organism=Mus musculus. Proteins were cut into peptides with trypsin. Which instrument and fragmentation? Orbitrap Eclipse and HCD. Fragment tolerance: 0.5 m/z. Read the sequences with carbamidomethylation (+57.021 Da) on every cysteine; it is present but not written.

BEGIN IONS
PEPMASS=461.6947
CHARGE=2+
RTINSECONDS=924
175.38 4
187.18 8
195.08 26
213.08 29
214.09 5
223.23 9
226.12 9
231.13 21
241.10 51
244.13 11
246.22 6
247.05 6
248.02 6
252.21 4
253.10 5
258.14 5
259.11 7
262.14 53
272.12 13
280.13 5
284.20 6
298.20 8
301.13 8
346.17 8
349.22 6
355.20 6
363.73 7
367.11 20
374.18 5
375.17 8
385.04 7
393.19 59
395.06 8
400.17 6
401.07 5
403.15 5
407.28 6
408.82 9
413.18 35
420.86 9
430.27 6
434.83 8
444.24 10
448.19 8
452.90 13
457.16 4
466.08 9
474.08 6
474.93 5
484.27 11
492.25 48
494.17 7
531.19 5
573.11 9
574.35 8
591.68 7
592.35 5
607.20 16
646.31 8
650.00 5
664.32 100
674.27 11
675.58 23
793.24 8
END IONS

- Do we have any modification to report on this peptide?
  No, none to report.

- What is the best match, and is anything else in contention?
  1. EEGDVMDK 99%

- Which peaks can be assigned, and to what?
  664.32 = y(6); 393.19 = y(3); 262.14 = y(2); 241.10 = b(2)-H2O; 492.25 = y(4); 413.18 = b(4)-H2O; 231.13 = a(2); 607.20 = y(5); 452.90 = parent-H2O(2+); 244.13 = y(2)-H2O; 298.20 = b(3)-H2O; 646.31 = y(6)-H2O; 375.17 = y(3)-H2O; 259.11 = b(2); 403.15 = a(4)

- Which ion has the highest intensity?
  m/z 664.32 corresponds to y(6), i.e. the last 6 residues (GDVMDK), charge 1+.